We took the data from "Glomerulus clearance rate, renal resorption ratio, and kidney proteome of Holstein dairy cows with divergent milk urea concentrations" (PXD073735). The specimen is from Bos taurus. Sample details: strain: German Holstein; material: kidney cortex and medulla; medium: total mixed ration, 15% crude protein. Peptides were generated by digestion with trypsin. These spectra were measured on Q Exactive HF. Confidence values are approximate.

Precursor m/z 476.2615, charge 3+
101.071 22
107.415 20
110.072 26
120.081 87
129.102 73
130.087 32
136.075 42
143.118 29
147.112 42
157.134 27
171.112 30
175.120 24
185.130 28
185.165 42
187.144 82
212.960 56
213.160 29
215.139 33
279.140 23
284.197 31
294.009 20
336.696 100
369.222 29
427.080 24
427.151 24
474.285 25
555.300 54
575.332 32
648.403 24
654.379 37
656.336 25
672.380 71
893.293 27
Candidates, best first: {"IVQEEGVPTLWR": "99%"}
Formula: C65H103N17O19
Calculated monoisotopic mass: 1425.7616 Da
Bonds covered: 5 of 11
Source protein: Mitochondrial 2-oxoglutarate/malate carrier protein (SLC25A11, P22292)
Species: Bos taurus
Observed mass: 1425.763 Da
Stretches of unproven order: I1-V2, Q3-V7, L10-W11
Assigned peaks: 101.07 is immonium Q, 175.12 is y(1), 185.17 is a(2), 213.16 is b(2), 336.70 is y(5)++, 474.29 is y(3), 575.33 is y(4), 654.38 is y(5)-H2O, 672.38 is y(5)